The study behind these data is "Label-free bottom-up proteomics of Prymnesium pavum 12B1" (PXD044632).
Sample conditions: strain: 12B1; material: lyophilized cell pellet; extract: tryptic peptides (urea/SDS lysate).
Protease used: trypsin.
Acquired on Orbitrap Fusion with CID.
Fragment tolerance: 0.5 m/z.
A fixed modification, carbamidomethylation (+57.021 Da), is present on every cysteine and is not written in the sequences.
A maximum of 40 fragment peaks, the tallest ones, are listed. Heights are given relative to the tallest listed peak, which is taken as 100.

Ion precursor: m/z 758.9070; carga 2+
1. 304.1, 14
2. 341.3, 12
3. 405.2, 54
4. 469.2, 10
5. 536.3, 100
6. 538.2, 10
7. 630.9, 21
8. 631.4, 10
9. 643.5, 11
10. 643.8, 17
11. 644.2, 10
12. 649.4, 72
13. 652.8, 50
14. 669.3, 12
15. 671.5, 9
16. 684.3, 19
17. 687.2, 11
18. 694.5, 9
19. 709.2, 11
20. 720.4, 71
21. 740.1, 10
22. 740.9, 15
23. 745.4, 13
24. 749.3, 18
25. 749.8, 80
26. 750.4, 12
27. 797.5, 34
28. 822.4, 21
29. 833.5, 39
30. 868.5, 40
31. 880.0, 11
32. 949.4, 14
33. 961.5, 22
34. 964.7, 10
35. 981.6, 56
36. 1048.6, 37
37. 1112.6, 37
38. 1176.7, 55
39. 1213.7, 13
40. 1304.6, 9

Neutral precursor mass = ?
First m/z − 1.00728, then × 2: 1515.799 Da.

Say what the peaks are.
304.1: y2 +ER
405.2: y3 +T
536.3: y4 +M
649.4: y5 +L
720.4: y6 +A
833.5: y7 +I
961.5: y8 +Q
1048.6: y9 +S
1176.7: y10 +Q
1304.6: y11 +Q
652.8: y11(2+)
341.3: b3 +VLQ
469.2: b4 +Q
684.3: b6 +SQ
797.5: b7 +I
868.5: b8 +A
981.6: b9 +L
1112.6: b10 +M
1213.7: b11 +T
631.4: y5-H2O
643.8: y11-H2O(2+)
538.2: b5-H2O
964.7: b9-NH3
749.8: p-H2O(2+)

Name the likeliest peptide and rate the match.
VLQQSQIALMTER, probability 0.99

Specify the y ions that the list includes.
y2, y3, y4, y5, y6, y7, y8, y9, y10 and y11.

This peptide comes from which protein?
PCI domain-containing protein (AB1Y20_021161, A0AB34JKR1), residues 353 to 365.

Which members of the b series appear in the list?
b3, b4, b6, b7, b8, b9, b10 and b11.

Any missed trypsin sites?
Zero.